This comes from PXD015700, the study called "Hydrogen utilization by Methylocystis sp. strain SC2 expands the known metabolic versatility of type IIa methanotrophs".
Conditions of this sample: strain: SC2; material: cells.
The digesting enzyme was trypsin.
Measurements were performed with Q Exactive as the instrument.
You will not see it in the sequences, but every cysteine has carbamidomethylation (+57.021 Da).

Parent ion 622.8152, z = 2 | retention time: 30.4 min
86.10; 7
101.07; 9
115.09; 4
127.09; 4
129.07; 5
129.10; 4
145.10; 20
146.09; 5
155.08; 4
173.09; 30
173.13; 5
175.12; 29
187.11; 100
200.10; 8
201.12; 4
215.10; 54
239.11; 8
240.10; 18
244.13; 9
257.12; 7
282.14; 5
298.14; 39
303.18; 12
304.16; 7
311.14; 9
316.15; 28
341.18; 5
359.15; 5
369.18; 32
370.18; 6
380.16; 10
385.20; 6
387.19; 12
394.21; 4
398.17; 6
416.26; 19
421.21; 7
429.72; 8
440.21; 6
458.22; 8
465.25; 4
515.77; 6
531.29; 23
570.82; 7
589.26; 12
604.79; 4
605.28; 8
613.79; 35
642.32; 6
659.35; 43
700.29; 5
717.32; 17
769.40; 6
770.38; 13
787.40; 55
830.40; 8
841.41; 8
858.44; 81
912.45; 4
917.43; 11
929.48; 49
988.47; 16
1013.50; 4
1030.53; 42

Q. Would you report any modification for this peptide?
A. Modifications to report: none.

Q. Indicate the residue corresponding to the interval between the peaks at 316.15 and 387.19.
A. Taking the difference yields 71.04, in agreement with alanine (A), residue mass 71.04.

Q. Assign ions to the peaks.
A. [(86.10, "imm. L/I"), (101.07, "imm. Q"), (145.10, "int. TA-CO"), (155.08, "int. TA-H2O"), (173.09, "int. TA"), (173.13, "int. VT-CO"), (175.12, "y1+"), (187.11, "a2+"), (200.10, "int. AQ"), (201.12, "int. VT"), (215.10, "b2+"), (244.13, "int. TAA"), (257.12, "int. QQ"), (298.14, "b3-H2O+"), (303.18, "y2+"), (316.15, "b3+"), (369.18, "b4-H2O+"), (385.20, "y6-H2O++"), (387.19, "b4+"), (394.21, "y6++"), (416.26, "y3+"), (421.21, "y7-NH3++"), (429.72, "y7++"), (440.21, "b5-H2O+"), (458.22, "b5+"), (465.25, "y8++"), (515.77, "y9++"), (531.29, "y4+"), (642.32, "y5-NH3+"), (659.35, "y5+"), (769.40, "y6-H2O+"), (770.38, "y6-NH3+"), (787.40, "y6+"), (841.41, "y7-NH3+"), (858.44, "y7+"), (912.45, "y8-NH3+"), (929.48, "y8+"), (1013.50, "y9-NH3+"), (1030.53, "y9+")]

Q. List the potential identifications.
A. {"DVTAAQQDLQR": "high"}